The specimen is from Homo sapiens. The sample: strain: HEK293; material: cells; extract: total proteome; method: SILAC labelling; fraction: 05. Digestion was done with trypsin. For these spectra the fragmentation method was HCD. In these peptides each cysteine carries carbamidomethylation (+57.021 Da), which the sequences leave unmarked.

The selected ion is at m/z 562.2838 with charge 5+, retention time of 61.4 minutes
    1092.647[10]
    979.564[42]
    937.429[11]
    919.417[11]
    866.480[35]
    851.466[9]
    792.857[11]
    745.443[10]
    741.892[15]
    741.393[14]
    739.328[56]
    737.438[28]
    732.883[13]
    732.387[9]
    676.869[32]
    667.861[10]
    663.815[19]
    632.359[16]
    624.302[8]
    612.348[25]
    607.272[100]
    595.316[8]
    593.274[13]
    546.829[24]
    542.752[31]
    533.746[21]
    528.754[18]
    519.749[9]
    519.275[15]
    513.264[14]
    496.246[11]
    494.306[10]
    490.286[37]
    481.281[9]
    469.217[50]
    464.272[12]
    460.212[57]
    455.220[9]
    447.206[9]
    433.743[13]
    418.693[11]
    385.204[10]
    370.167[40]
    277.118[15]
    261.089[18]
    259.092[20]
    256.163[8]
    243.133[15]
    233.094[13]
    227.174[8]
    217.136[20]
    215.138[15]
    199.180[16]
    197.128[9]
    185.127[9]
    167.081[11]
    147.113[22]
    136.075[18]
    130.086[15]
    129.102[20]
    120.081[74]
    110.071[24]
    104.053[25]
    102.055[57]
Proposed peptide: GRLHCDPTFELEEMILESRPLHK
P(correct): 99%
Molecular formula: C122H195N35O37S2
Intensity explained: 83%
Peak labels: 147.113 [y1]; 494.306 [y4]; 737.438 [y6]; 866.480 [y7]; 433.743 [y7^2+]; 979.564 [y8]; 490.286 [y8^2+]; 1092.647 [y9]; 546.829 [y9^2+]; 612.348 [y10^2+]; 676.869 [y11^2+]; 741.393 [y12^2+]; 464.272 [b4]; 624.302 [b5]; 739.328 [b6]; 370.167 [b6^2+]; 418.693 [b7^2+]; 937.429 [b8]; 469.217 [b8^2+]; 542.752 [b9^2+]; 607.272 [b10^2+]; 663.815 [b11^2+]; 792.857 [b13^2+]; 129.102 [y1-H2O]; 130.086 [y1-NH3]; 481.281 [y8-H2O^2+]; 667.861 [y11-H2O^2+]; 732.387 [y12-H2O^2+]; 732.883 [y12-NH3^2+]; 919.417 [b8-H2O]; 460.212 [b8-H2O^2+]; 533.746 [b9-H2O^2+]; 199.180 [internal-IL-CO]; 215.138 [internal-EL-CO]; 227.174 [internal-IL]; 233.094 [internal-EM-CO]; 243.133 [internal-EL]; 259.092 [internal-EE]; 261.089 [internal-EM]; 277.118 [internal-FE]; 102.055 [imm(E)]; 104.053 [imm(M)]; 110.071 [imm(H)]; 120.081 [imm(F)]; 741.892 [y12^2+ iso1]